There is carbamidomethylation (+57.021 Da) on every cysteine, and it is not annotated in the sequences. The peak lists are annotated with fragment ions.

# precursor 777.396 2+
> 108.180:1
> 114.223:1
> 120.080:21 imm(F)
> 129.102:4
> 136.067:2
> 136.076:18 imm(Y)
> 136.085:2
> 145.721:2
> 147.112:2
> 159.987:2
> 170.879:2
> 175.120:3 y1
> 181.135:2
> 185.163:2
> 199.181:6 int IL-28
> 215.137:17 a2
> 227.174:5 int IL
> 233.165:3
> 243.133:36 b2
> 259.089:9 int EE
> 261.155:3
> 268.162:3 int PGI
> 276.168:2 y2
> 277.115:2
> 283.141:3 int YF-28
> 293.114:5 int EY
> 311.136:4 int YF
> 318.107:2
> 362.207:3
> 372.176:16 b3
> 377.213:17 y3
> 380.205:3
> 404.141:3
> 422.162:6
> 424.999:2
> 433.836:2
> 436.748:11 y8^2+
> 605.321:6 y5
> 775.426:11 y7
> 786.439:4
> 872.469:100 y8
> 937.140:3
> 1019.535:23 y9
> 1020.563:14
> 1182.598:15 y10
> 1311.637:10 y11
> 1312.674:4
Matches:
#1 IEEYFPGILDTTR | 0.99
Modifications: none
Theoretical neutral mass: 1552.7773 Da
Share of listed intensity explained: 82%
Backbone bonds with an ion: 9 of 12
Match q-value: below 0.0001
Species: Saccharomyces cerevisiae
Order not fixed by the main ion series: I1-E2, G7-I8, L9-D10

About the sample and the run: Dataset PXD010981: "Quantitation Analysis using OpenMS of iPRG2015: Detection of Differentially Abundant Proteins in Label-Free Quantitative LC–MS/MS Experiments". Taxonomy: Saccharomyces cerevisiae. Conditions of this sample: strain: S288c (ATCC 204508); material: tryptic digest of whole cells with spiked-in protein digests; spike-in mixture: sample 1. Digestion enzyme: trypsin. Precursors were fragmented using HCD; instrument: Q Exactive.